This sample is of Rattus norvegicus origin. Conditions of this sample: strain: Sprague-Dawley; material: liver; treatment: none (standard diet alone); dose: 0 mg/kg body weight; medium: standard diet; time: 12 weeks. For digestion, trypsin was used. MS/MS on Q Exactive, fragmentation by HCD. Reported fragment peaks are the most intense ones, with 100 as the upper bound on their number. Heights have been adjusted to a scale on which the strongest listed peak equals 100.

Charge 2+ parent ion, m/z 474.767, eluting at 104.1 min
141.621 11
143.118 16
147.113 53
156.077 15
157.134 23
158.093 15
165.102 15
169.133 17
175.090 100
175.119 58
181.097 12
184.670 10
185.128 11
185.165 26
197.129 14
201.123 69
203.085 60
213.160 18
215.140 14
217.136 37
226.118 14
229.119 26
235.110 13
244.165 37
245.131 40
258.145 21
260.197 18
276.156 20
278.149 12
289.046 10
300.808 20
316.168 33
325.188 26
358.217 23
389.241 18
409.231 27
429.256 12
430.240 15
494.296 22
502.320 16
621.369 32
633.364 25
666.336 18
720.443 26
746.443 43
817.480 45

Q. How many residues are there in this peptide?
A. Number of residues: 8.

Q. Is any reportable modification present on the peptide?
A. Negative.

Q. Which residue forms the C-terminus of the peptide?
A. Lysine, i.e. K.

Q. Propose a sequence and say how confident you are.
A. MAIMLLEK (prob. 99%)

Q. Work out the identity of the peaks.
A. y1 +K = 147.11, y2 +E = 276.16, y3 +L = 389.24, y4 +L = 502.32, y5 +M = 633.36, y6 +I = 746.44, y7 +A = 817.48, b2 +MA = 203.09, b3 +I = 316.17, y2-H2O = 258.15, a2 = 175.09, internal IML = 358.22, internal AIML = 429.26

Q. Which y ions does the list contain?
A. y1, y2, y3, y4, y5, y6 and y7.